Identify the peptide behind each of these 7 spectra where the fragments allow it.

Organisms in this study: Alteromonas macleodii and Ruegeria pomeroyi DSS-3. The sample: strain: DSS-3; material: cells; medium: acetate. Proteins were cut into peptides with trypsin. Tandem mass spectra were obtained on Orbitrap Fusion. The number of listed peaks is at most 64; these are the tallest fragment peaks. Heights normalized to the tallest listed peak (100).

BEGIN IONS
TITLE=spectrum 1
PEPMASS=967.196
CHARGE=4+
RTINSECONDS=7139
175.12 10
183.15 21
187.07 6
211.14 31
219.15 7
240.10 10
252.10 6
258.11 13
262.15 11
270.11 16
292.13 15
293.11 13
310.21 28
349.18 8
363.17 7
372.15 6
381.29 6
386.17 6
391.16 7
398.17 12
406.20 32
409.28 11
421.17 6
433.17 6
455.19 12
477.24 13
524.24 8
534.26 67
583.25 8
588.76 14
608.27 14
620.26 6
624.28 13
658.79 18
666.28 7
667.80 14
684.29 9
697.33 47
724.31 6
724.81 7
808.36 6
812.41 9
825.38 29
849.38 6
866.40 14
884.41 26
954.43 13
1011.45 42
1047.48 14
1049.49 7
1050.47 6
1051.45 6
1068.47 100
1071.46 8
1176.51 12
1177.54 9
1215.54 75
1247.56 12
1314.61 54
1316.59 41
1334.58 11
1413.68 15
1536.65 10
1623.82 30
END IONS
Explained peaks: y1 +R (175.12) | y2 +S (262.15) | y3 +S (349.18) | y4 +G (406.20) | y5 +A (477.24) | y6 +G (534.26) | y7 +Y (697.33) | y8 +Q (825.38) | y9 +E (954.43) | y10 +G (1011.45) | y11 +G (1068.47) | y12 +F (1215.54) | y12++ (608.27) | y13 +V (1314.61) | y14 +V (1413.68) | y16 +PL (1623.82) | y16++ (812.41) | b3 +GPD (270.11) | b5 +GQ (455.19) | b6 +Q (583.25) | b7 +T (684.29) | b9 +SI (884.41) | b10 +Y (1047.48) | b11 +E (1176.51) | b12 +A (1247.56) | b13 +S (1334.58) | b15 +MA (1536.65) | y8-NH3 (808.36) | y11-H2O (1050.47) | y11-NH3 (1051.45) | b3-H2O (252.10) | b7-H2O (666.28) | b9-H2O (866.40) | b13-H2O (1316.59) | internal PL-CO (183.15) | internal GE (187.07) | internal PL (211.14) | internal QE-H2O (240.10) | internal QE (258.11) | internal YQ (292.13) | internal YE (293.11) | internal PLV (310.21) | internal AYQ (363.17) | internal GGEQ (372.15) | internal QEQ (386.17) | internal FGGE (391.16) | internal PDGQ (398.17) | internal PLVV (409.28) | internal YQE (421.17)
Possible sequences:
#1 GPDGQQTSIYEASMAYQEQGTPLVVFGGEQYGAGSSR [0.98]
Measured neutral mass: 3864.755 Da

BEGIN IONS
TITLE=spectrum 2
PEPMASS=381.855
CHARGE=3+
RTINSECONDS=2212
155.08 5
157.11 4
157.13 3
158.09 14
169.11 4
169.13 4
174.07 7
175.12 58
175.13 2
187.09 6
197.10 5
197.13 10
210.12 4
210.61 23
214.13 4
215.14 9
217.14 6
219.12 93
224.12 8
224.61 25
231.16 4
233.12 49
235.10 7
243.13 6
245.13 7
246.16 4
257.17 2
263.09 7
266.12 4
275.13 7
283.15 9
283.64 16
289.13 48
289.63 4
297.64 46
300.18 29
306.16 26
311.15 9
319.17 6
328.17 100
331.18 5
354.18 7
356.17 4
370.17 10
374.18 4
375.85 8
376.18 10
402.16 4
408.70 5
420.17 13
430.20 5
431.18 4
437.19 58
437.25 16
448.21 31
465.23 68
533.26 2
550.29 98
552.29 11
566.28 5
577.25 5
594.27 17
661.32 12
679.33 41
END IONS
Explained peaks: y1 +R (175.12) | y2 +M (306.16) | y4 +IM (550.29) | y5 +E (679.33) | y6++ +H (408.70) | b2 +RG (214.13) | b3 +N (328.17) | b4 +H (465.23) | b4++ (233.12) | b5 +E (594.27) | b5++ (297.64) | b6++ +I (354.18) | y1-H2O (157.11) | y1-NH3 (158.09) | y2-NH3 (289.13) | y4-NH3 (533.26) | y5-H2O (661.32) | b2-NH3 (197.10) | b3-NH3 (311.15) | b4-NH3 (448.21) | b4-H2O++ (224.12) | b4-NH3++ (224.61) | b5-NH3 (577.25) | a3 (300.18) | a5 (566.28) | p-H2O+++ (375.85) | p-NH3+++ (376.18) | internal EI-CO (215.14) | internal IM-CO (217.14) | internal MM-CO (235.10) | internal EI (243.13) | internal IM (245.13) | internal MM (263.09) | internal EIM-H2O (356.17) | internal EIM (374.18)
Possible sequences:
#1 RGNHEIMMR [0.99]
Measured neutral mass: 1142.543 Da

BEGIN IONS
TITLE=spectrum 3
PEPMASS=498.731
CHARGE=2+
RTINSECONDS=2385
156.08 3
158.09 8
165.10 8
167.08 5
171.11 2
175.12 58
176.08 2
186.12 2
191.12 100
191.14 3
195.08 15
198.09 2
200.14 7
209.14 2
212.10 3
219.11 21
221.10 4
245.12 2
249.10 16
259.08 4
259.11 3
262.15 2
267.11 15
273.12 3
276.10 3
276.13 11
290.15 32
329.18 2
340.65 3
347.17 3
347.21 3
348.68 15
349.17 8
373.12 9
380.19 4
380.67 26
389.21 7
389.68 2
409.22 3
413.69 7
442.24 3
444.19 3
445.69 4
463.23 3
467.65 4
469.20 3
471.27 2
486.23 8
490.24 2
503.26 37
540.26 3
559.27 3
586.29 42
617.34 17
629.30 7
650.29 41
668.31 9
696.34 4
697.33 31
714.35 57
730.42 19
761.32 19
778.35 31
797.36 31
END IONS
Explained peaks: y1 +R (175.12) | y2 +D (290.15) | y3 +V (389.21) | y4 +N (503.26) | y5 +M[+15.9949] (650.29) | y6 +Q (778.35) | y6++ (389.68) | b2 +AF (219.11) | b3 +Q (347.17) | y1-NH3 (158.09) | y2-NH3 (273.12) | y4-NH3 (486.23) | y5-CH4SO (586.29) | y6-CH4SO (714.35) | y6-NH3 (761.32) | y6-H2O++ (380.67) | a2 (191.12) | internal FQ (276.13)
Possible sequences:
#1 AFQM[+15.9949]NVDR [0.99]
Measured neutral mass: 995.447 Da

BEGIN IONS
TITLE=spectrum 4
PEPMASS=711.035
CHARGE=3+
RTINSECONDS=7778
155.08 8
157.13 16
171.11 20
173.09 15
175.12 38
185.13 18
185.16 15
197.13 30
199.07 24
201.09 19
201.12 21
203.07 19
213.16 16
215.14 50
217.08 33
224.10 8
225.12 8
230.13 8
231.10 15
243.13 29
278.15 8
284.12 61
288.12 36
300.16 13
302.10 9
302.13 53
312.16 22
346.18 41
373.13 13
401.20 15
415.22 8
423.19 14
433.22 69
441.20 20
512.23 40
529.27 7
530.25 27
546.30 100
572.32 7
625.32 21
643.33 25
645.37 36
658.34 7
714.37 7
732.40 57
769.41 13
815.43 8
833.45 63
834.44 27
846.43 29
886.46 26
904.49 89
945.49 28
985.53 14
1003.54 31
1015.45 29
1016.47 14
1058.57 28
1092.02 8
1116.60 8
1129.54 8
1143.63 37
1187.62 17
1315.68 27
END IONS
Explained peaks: y1 +R (175.12) | y3 +GN (346.18) | y4 +S (433.22) | y5 +L (546.30) | y6 +V (645.37) | y7 +S (732.40) | y8 +T (833.45) | y9 +A (904.49) | b2 +EL (243.13) | b5 +SEA (530.25) | b6 +I (643.33) | b7 +A (714.37) | y5-NH3 (529.27) | b2-H2O (225.12) | b3-H2O (312.16) | b4-H2O (441.20) | b5-H2O (512.23) | b6-H2O (625.32) | a2 (215.14) | internal AT-H2O (155.08) | internal AI-CO (157.13) | internal VA (171.11) | internal AT (173.09) | internal AI (185.13) | internal LV-CO (185.16) | internal SE-H2O (199.07) | internal EA (201.09) | internal LS (201.12) | internal LV (213.16) | internal SE (217.08) | internal SEA (288.12) | internal EGD (302.10) | internal AEGD (373.13) | internal LSEA (401.20)
Possible sequences:
#1 ELSEAIAEGDLVATSVLSGNR [0.50]
#2 EISEAIAEGDLVATSVLSGNR [0.50]
These differ only by I and L, which have the same mass.
Measured neutral mass: 2130.083 Da

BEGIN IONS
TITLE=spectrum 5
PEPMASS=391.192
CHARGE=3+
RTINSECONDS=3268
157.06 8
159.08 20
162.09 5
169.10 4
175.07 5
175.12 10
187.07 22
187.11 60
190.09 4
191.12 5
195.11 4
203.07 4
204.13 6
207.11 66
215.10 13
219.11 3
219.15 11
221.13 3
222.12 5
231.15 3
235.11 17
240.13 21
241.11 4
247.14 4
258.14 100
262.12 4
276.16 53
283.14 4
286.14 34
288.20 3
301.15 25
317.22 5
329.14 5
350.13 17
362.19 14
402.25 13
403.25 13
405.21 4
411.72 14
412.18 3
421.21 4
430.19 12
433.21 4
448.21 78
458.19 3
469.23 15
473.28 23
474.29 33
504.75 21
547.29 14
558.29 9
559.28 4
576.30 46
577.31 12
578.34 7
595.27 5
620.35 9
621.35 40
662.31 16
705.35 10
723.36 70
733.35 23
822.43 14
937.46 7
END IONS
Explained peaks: y2 +EK (276.16) | y4 +GD (448.21) | y5 +K (576.30) | y6 +F (723.36) | y6++ (362.19) | y7 +V (822.43) | y7++ (411.72) | y8 +D (937.46) | y8++ (469.23) | y9++ +A (504.75) | b2 +YA (235.11) | b3 +D (350.13) | y2-H2O (258.14) | y4-H2O (430.19) | y5-H2O (558.29) | y6-H2O (705.35) | a2 (207.11) | internal AD-CO (159.08) | internal AD (187.07) | internal DV-CO (187.11) | internal DV (215.10) | internal VF-CO (219.15) | internal VF (247.14) | internal ADV (286.14) | internal KGD (301.15) | internal ADVF (433.21)
Possible sequences:
#1 YADVFKGDEK [0.99]
Measured neutral mass: 1170.554 Da

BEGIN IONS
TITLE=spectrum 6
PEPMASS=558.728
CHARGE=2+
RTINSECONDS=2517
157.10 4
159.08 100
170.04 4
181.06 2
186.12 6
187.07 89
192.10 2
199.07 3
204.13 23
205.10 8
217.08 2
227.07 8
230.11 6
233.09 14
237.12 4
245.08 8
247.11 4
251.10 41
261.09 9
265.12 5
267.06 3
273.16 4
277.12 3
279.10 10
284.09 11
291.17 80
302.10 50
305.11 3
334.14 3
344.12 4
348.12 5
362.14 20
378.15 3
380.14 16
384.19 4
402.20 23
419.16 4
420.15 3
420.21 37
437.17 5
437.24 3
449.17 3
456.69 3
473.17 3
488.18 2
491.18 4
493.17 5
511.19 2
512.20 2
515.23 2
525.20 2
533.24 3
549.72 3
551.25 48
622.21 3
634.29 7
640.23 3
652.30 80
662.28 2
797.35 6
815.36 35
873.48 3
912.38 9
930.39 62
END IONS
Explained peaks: y2 +GK (204.13) | y3 +S (291.17) | y4 +E (420.21) | y5 +M (551.25) | y6 +T (652.30) | y7 +Y (815.36) | y8 +D (930.39) | b2 +GE (187.07) | b3 +D (302.10) | y2-H2O (186.12) | y3-H2O (273.16) | y4-H2O (402.20) | y5-H2O (533.24) | y6-H2O (634.29) | y7-H2O (797.35) | y8-H2O (912.38) | y8-H2O++ (456.69) | b3-H2O (284.09) | a2 (159.08) | p-H2O++ (549.72) | internal ES-H2O (199.07) | internal TM-CO (205.10) | internal ES (217.08) | internal ED-H2O (227.07) | internal TM (233.09) | internal YT-CO (237.12) | internal ED (245.08) | internal YT-H2O (247.11) | internal DY-CO (251.10) | internal ME (261.09) | internal YT (265.12) | internal DY (279.10) | internal TME-H2O (344.12) | internal MES (348.12) | internal TME (362.14) | internal DYT (380.14) | internal TMES (449.17) | internal DYTM (511.19) | internal YTME (525.20)
Possible sequences:
#1 GEDYTMESGK [0.99]
Measured neutral mass: 1115.441 Da

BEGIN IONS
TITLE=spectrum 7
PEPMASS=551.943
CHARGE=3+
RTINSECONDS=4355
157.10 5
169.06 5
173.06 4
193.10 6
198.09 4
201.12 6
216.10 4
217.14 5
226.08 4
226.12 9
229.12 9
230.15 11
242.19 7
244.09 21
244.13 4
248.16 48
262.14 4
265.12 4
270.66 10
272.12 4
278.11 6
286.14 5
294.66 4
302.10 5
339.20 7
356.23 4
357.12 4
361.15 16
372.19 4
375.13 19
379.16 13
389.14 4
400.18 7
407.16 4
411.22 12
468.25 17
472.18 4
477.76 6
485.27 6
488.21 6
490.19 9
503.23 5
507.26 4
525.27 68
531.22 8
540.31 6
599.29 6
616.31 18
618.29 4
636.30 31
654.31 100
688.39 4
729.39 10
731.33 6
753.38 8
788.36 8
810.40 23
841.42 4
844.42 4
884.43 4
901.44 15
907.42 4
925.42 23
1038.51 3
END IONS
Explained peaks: y2 +TK (248.16) | y3 +Y (411.22) | y4 +G (468.25) | y5 +G (525.27) | y6 +E (654.31) | y7 +V (753.38) | y8 +G (810.40) | y9 +D (925.42) | y10 +L (1038.51) | b2 +IK (242.19) | b3 +N (356.23) | b4 +E (485.27) | b5 +M (616.31) | b6 +L (729.39) | b7 +D (844.42) | b8 +G (901.44) | y2-H2O (230.15) | y5-H2O (507.26) | y6-H2O (636.30) | y9-H2O (907.42) | b3-NH3 (339.20) | b5-NH3 (599.29) | b8-NH3 (884.43) | internal GV (157.10) | internal DG (173.06) | internal LD-CO (201.12) | internal NE-CO (216.10) | internal NE-H2O (226.08) | internal LD (229.12) | internal NE (244.09) | internal YT (265.12) | internal DGV (272.12) | internal GGY (278.11) | internal LDG (286.14) | internal NEM-H2O (357.12) | internal KNE (372.19) | internal NEM (375.13) | internal GGYT (379.16) | internal EGGY (407.16) | internal NEML (488.21) | internal KNEM (503.23)
Possible sequences:
#1 IKNEMLDGVEGGYTK [0.99]
Measured neutral mass: 1652.807 Da